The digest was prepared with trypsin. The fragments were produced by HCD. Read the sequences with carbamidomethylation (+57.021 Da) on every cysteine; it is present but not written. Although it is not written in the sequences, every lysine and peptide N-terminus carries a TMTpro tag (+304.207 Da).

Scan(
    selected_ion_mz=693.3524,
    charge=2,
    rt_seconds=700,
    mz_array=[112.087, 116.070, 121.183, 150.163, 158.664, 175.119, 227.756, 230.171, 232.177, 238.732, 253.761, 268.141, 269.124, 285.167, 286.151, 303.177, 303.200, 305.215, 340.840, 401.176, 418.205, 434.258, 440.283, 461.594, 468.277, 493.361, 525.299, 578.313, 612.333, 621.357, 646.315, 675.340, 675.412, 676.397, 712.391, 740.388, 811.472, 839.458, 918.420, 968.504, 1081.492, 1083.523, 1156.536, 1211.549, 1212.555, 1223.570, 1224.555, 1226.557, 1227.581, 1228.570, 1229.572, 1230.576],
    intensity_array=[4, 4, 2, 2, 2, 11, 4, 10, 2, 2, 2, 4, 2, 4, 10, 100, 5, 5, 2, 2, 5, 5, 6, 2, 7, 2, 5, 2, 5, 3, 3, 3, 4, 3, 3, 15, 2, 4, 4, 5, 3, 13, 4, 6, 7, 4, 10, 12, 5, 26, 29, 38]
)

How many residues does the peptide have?
A total of 9 residues.

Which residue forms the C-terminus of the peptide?
The residue is arginine (R).

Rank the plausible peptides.
YGSQVEDQR - 99%

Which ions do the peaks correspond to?
immonium R-NH3 = 112.087, y1 = 175.119, y2-H2O = 285.167, y2-NH3 = 286.151, y2 = 303.177, tag ion = 305.215, y3-NH3 = 401.176, y3 = 418.205, a1 = 440.283, b1 = 468.277, b2 = 525.299, b3 = 612.333, y5 = 646.315, a4 = 712.391, b4 = 740.388, b5 = 839.458, y8 = 918.420, b6 = 968.504, b7 = 1083.523

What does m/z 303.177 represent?
That's y2 at m/z 303.177, in other words the last 2 residues (QR), charge 1+.

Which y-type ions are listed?
y1, y2, y3, y5 and y8.